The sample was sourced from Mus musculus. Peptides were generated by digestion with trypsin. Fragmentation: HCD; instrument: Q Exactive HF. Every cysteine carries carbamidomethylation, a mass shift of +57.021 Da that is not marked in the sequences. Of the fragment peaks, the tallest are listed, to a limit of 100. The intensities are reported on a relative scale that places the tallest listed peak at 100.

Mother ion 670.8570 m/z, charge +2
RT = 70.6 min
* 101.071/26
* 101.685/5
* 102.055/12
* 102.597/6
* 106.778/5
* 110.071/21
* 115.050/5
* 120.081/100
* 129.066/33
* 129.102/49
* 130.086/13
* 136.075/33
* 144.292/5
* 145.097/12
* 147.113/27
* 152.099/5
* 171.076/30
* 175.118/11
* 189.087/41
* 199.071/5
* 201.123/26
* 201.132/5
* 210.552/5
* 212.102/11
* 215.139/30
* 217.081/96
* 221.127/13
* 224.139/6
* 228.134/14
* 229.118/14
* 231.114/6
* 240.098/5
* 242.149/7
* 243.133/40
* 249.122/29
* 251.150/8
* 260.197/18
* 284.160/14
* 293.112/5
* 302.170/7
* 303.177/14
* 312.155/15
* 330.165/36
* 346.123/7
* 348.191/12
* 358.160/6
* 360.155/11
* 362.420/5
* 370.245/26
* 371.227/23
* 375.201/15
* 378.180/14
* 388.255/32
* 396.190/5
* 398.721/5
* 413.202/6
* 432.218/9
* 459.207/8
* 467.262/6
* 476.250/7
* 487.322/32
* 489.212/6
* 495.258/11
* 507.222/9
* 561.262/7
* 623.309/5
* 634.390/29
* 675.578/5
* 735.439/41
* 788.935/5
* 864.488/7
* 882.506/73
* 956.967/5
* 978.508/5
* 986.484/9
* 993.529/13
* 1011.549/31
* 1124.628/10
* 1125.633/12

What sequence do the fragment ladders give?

With a charge of 2+, the precursor at m/z 670.8570 amounts to 1339.699 Da as a neutral molecule.

Start at 19.018 (water plus a proton) and follow the y series from the C-terminus:
y1 147.113: +128.095 = K
y2 260.197: +113.084 = L/I
y3 388.255: +128.058 = Q
y4 487.322: +99.067 = V
y5 634.390: +147.068 = F
y6 735.439: +101.049 = T
y7 882.506: +147.067 = F
y8 1011.549: +129.043 = E
y9 1124.628: +113.079 = L/I
The last y ion falls 216.08 short of MH+, which corresponds to a gap (could be D + T, or E + S, in either order)

Starting from a proton (1.007), the b series reads from the N-terminus:
b2 217.081: +216.074 = a gap (could be D + T, or E + S, in either order)
b3 330.165: +113.084 = L/I
b4 459.207: +129.042 = E

What the steps support is <216.074>LEFTFVQLK; they leave the rest open. Leu and Ile weigh the same, so both are written L.

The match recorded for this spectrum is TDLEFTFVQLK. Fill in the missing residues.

TD accounts for the 216.074 gap (calc. 216.075).
Whole peptide: calculated 1339.702 Da, measured 1339.699.

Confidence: confident
Identified fragments:
101.07	immonium Q
102.06	immonium E
120.08	immonium F
129.10	y1-H2O
130.09	y1-NH3
147.11	y1
189.09	a2
199.07	b2-H2O
201.12	int DL-CO
215.14	int LE-CO
217.08	b2
221.13	int FT-CO
228.13	int VQ
229.12	int DL
231.11	int FT-H2O
242.15	int QL
243.13	int LE
249.12	int FT
260.20	y2
302.17	a3
312.16	b3-H2O
330.17	b3
348.19	int TFV
358.16	int DLE
370.25	y3-H2O
371.23	y3-NH3
375.20	int FVQ
378.18	int FTF-H2O
388.26	y3
396.19	int FTF
459.21	b4
476.25	int TFVQ
487.32	y4
495.26	int FTFV
634.39	y5
735.44	y6
864.49	y7-H2O
882.51	y7
993.53	y8-H2O
1011.55	y8
1124.63	y9
1125.63	y9 isotope